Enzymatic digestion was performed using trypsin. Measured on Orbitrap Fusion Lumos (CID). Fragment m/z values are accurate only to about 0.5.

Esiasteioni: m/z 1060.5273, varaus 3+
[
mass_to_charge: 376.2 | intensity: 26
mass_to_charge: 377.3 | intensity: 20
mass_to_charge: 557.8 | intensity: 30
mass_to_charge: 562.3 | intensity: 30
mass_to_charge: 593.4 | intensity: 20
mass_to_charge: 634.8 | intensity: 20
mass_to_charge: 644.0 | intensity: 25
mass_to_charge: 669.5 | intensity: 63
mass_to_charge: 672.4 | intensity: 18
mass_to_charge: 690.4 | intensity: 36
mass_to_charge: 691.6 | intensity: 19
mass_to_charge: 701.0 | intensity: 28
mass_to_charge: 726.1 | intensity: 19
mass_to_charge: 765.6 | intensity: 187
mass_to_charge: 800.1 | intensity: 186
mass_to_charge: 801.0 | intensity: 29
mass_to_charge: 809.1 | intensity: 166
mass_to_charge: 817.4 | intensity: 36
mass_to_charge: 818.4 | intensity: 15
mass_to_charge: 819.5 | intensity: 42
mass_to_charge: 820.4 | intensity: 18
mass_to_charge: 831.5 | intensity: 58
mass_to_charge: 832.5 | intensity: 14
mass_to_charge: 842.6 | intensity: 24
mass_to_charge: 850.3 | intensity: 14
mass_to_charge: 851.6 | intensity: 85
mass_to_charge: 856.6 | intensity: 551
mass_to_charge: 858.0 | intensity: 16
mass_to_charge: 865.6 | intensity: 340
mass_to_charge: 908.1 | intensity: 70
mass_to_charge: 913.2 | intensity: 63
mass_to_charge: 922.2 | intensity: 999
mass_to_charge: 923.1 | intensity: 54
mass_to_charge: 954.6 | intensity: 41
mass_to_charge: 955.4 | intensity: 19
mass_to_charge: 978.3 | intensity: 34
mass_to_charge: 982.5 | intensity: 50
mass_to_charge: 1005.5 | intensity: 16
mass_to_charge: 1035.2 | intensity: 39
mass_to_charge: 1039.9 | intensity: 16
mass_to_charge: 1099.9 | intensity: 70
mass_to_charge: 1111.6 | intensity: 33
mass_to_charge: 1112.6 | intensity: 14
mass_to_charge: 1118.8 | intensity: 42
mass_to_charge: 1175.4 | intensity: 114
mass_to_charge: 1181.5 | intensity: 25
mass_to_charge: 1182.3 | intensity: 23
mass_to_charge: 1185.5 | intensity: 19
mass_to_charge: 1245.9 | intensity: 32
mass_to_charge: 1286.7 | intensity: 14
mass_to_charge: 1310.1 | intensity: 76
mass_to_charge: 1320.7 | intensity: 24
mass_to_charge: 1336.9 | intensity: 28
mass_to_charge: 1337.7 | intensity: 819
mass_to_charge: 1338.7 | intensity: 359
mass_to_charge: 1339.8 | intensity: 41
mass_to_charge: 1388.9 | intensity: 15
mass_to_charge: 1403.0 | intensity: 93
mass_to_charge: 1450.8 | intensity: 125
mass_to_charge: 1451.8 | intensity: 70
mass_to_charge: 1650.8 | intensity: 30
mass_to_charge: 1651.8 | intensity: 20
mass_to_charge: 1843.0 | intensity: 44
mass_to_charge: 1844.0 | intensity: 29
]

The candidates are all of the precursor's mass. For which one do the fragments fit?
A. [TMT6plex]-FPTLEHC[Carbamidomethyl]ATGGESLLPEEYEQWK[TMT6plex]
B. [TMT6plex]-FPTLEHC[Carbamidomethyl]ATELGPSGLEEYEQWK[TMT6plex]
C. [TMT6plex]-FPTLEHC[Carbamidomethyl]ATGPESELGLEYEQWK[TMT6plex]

Candidate A, [TMT6plex]-FPTLEHC[Carbamidomethyl]ATGGESLLPEEYEQWK[TMT6plex]. The number of matched b and y ions is 33 for A, 22 for B and 23 for C.

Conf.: almost certain, 99%
Assignments: 922.2 -> b15(2+); 1337.7 -> y8; 856.6 -> b14-H2O(2+); 1338.7 -> y8 iso1; 865.6 -> b14(2+); 765.6 -> b12(2+); 800.1 -> b13-H2O(2+); 809.1 -> b13(2+); 1450.8 -> y9; 1403.0 -> b22(2+); 1451.8 -> y9 iso1; 913.2 -> b15-H2O(2+); 669.5 -> y8(2+); 831.5 -> y19(3+); 982.5 -> y5; 1843.0 -> b15; 819.5 -> y4; 954.6 -> b6; 1035.2 -> b17(2+); 690.4 -> y3; 1111.6 -> y6; 1245.9 -> b20(2+); 562.3 -> y2; 557.8 -> b7(2+); 1650.8 -> y11; 1844.0 -> b15 iso1; 701.0 -> b11(2+); 376.2 -> y1; 644.0 -> b9(2+); 1320.7 -> y8-NH3; 593.4 -> b8(2+); 1651.8 -> y11 iso1; 955.4 -> b6 iso1; 691.6 -> y3 iso1; 820.4 -> y4 iso1; 1112.6 -> y6 iso1; 1286.7 -> b9